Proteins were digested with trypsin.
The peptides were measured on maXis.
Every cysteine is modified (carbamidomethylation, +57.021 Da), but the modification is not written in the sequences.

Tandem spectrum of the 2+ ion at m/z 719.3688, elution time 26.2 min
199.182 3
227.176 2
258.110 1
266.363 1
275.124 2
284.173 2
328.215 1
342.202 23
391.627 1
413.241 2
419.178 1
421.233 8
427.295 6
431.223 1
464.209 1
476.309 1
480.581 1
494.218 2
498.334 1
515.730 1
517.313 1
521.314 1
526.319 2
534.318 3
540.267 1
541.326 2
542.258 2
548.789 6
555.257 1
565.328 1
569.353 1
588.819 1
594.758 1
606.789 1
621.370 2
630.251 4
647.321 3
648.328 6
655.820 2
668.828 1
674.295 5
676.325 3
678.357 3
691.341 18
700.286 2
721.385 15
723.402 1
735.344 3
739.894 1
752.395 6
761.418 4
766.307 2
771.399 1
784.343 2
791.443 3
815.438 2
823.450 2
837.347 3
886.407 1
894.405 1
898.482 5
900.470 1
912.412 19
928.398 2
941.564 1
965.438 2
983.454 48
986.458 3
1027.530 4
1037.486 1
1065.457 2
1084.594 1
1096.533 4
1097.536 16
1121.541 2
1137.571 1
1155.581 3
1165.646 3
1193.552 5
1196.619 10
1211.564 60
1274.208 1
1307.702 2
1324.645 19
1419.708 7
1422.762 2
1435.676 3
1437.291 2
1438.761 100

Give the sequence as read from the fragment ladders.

The 2+ precursor ion, m/z 719.3688, has neutral mass 1436.723 Da.

The y ladder begins at 19.018 (water plus a proton) and is read from the C-terminus:
y2 284.173: +265.155 = perhaps H + K (order unknown)
y3 421.233: +137.060 = H
y4 534.318: +113.085 = L/I
y 752.395: +218.077 = perhaps A + M(+15.99), or M + S (order unknown)
y 912.412: +160.017 = C(+57.02)
y 983.454: +71.042 = A
y 1096.533: +113.079 = L/I
y 1211.564: +115.031 = D
y 1324.645: +113.081 = L/I
The gap from the last y ion to the whole peptide (MH+) is 113.09, which corresponds to L/I

The b ions, taken from the N-terminus, build up from a proton (1.007):
b2 227.176: +226.169 = tentatively L/I + L/I
b3 342.202: +115.026 = D
b5 526.319: +184.117 = perhaps A + L/I (order unknown)

Partial sequence: LLDLAC[218.077 Da]LH[265.155 Da]. Any L could be I.

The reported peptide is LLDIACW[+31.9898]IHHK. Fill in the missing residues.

Gap 218.077 -> W[+31.9898] (218.069)
Gap 265.155 -> HK (265.154)
The whole peptide comes to 1436.723 Da, against 1436.723 measured.

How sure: 0.90
Ions assigned: a_2 (199.182), b_2 (227.176), internal-HH (275.124), y_2 (284.173), b_3 (342.202), internal-LDIA (413.241), y_3 (421.233), b_5 (526.319), y_4 (534.318), y_8-NH3 2+ (540.267), y_5-NH3 (735.344), y_5 (752.395), b_7-H2O (886.407), y_6 (912.412), y_7 (983.454), y_8 (1096.533), y_9-H2O (1193.552), y_9 (1211.564), y_10 (1324.645)